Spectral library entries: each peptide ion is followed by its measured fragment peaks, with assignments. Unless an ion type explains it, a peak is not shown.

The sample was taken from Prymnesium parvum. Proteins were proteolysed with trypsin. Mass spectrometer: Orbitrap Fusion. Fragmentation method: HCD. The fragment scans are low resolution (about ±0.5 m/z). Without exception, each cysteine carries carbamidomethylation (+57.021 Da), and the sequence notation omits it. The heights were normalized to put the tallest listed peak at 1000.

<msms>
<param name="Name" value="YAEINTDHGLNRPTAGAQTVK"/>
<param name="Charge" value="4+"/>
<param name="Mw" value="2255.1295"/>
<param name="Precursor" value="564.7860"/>
<ms2>
  <p mz="147.13" intensity="388" label="y1"/>
  <p mz="207.19" intensity="1000" label="a2"/>
  <p mz="235.15" intensity="340" label="b2"/>
  <p mz="246.19" intensity="96" label="y2"/>
  <p mz="347.23" intensity="60" label="y3"/>
  <p mz="364.18" intensity="76" label="b3"/>
  <p mz="594.09" intensity="289" label="y17^3"/>
  <p mz="656.91" intensity="206" label="y13^2"/>
  <p mz="674.60" intensity="166" label="y7 or y19^3"/>
  <p mz="698.48" intensity="361" label="y20^3"/>
  <p mz="725.54" intensity="340" label="y14^2"/>
  <p mz="782.94" intensity="127" label="y15^2 or b14-H2O^2"/>
  <p mz="833.46" intensity="127" label="y16^2"/>
  <p mz="872.51" intensity="83" label="y9"/>
  <p mz="890.43" intensity="227" label="y17^2"/>
  <p mz="944.51" intensity="30" label="b8"/>
</ms2>
</msms>
Estimated probability: 99%

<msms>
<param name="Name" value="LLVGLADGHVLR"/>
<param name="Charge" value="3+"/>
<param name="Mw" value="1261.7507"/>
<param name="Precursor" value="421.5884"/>
<ms2>
  <p mz="175.08" intensity="384" label="y1"/>
  <p mz="199.16" intensity="1000" label="a2"/>
  <p mz="227.17" intensity="475" label="b2"/>
  <p mz="284.13" intensity="84" label="b6^2"/>
  <p mz="288.26" intensity="393" label="y2"/>
  <p mz="294.33" intensity="88" label="y8^3"/>
  <p mz="326.29" intensity="141" label="b3"/>
  <p mz="348.69" intensity="807" label="y6^2"/>
  <p mz="384.14" intensity="115" label="y7^2 or y11^3"/>
  <p mz="387.30" intensity="264" label="y3"/>
  <p mz="469.29" intensity="201" label="y9^2"/>
  <p mz="518.94" intensity="53" label="y10^2"/>
  <p mz="524.44" intensity="143" label="y4"/>
  <p mz="581.44" intensity="781" label="y5"/>
  <p mz="696.37" intensity="539" label="y6"/>
  <p mz="767.40" intensity="705" label="y7"/>
  <p mz="768.22" intensity="47" label="y7 isotope"/>
  <p mz="880.42" intensity="99" label="y8"/>
  <p mz="937.58" intensity="385" label="y9"/>
</ms2>
</msms>
Estimated probability: 99%

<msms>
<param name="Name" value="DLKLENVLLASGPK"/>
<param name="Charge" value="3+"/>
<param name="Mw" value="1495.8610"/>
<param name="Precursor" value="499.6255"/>
<ms2>
  <p mz="129.16" intensity="328" label="y1-H2O"/>
  <p mz="147.14" intensity="139" label="y1"/>
  <p mz="201.14" intensity="389" label="a2"/>
  <p mz="226.19" intensity="84" label="y2-H2O"/>
  <p mz="229.11" intensity="73" label="b2"/>
  <p mz="244.20" intensity="229" label="y2"/>
  <p mz="301.26" intensity="229" label="y3"/>
  <p mz="357.14" intensity="94" label="b3 or b6^2"/>
  <p mz="388.16" intensity="284" label="y4"/>
  <p mz="389.11" intensity="69" label="y4 isotope"/>
  <p mz="459.24" intensity="357" label="y5"/>
  <p mz="470.26" intensity="110" label="b4"/>
  <p mz="572.34" intensity="1000" label="y6"/>
  <p mz="573.23" intensity="159" label="y6 isotope"/>
  <p mz="599.28" intensity="85" label="b5"/>
  <p mz="685.47" intensity="413" label="y7"/>
  <p mz="686.43" intensity="181" label="y7 isotope"/>
  <p mz="696.35" intensity="101" label="b6-NH3"/>
  <p mz="713.52" intensity="134" label="b6"/>
  <p mz="714.35" intensity="79" label="b6 isotope"/>
  <p mz="784.52" intensity="34" label="y8"/>
  <p mz="812.44" intensity="206" label="b7"/>
</ms2>
</msms>
Estimated probability: 99%

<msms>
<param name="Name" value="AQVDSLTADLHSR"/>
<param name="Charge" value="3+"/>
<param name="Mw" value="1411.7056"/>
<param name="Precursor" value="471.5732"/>
<ms2>
  <p mz="157.09" intensity="34" label="y1-H2O"/>
  <p mz="172.13" intensity="81" label="a2"/>
  <p mz="175.15" intensity="256" label="y1"/>
  <p mz="183.13" intensity="656" label="b2-NH3"/>
  <p mz="200.12" intensity="893" label="b2"/>
  <p mz="262.16" intensity="214" label="y2"/>
  <p mz="382.16" intensity="54" label="y3-NH3"/>
  <p mz="397.19" intensity="33" label="b4-NH3"/>
  <p mz="399.22" intensity="329" label="y3"/>
  <p mz="500.36" intensity="37" label="y9^2"/>
  <p mz="512.30" intensity="552" label="y4"/>
  <p mz="557.79" intensity="31" label="y10^2"/>
  <p mz="609.30" intensity="36" label="y5-H2O"/>
  <p mz="627.34" intensity="430" label="y5"/>
  <p mz="698.36" intensity="587" label="y6"/>
  <p mz="799.48" intensity="1000" label="y7"/>
  <p mz="800.47" intensity="45" label="y7 isotope"/>
  <p mz="912.51" intensity="130" label="y8"/>
  <p mz="999.56" intensity="209" label="y9"/>
  <p mz="1114.61" intensity="147" label="y10"/>
</ms2>
</msms>
Estimated probability: 99%

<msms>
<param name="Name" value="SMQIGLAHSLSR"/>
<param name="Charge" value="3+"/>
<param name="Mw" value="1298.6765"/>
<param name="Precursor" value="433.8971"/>
<ms2>
  <p mz="175.18" intensity="300" label="y1"/>
  <p mz="191.07" intensity="1000" label="a2"/>
  <p mz="219.09" intensity="272" label="b2"/>
  <p mz="300.17" intensity="338" label="y5^2"/>
  <p mz="347.12" intensity="88" label="b3"/>
  <p mz="375.19" intensity="234" label="y3"/>
  <p mz="392.24" intensity="81" label="y7^2"/>
  <p mz="420.84" intensity="424" label="y8^2"/>
  <p mz="462.28" intensity="845" label="y4"/>
  <p mz="463.09" intensity="76" label="y4 isotope"/>
  <p mz="582.33" intensity="71" label="y5-NH3"/>
  <p mz="599.33" intensity="560" label="y5"/>
  <p mz="600.35" intensity="124" label="y5 isotope"/>
  <p mz="670.37" intensity="537" label="y6"/>
  <p mz="671.31" intensity="113" label="y6 isotope"/>
  <p mz="783.47" intensity="90" label="y7"/>
  <p mz="840.56" intensity="636" label="y8"/>
  <p mz="841.49" intensity="232" label="y8 isotope"/>
  <p mz="953.58" intensity="49" label="y9"/>
</ms2>
</msms>
Estimated probability: 99%